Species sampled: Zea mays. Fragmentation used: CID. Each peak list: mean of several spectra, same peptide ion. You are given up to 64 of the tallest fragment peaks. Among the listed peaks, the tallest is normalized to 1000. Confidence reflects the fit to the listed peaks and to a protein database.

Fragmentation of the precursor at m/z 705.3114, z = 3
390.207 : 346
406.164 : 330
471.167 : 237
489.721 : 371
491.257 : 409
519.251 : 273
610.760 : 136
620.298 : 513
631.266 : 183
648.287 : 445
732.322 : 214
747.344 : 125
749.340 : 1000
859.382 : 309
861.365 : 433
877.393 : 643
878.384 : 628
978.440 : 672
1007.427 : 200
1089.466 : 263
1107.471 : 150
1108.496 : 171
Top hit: YNQLETEEETQEETGWK, 99%
Elemental formula: C90H132N22O37
Order not shown by the fragments: Y1-Q3, Q11-E12, G15-K17
Fragment annotation: 390.207 y3 | 491.257 y4 | 620.298 y5 | 877.393 y7 | 978.440 y8 | 489.721 y8(2+) | 1107.471 y9 | 406.164 b3 | 519.251 b4 | 648.287 b5 | 749.340 b6 | 878.384 b7 | 1007.427 b8 | 859.382 y7-18 | 1089.466 y9-18 | 631.266 b5-17 | 732.322 b6-17 | 861.365 b7-17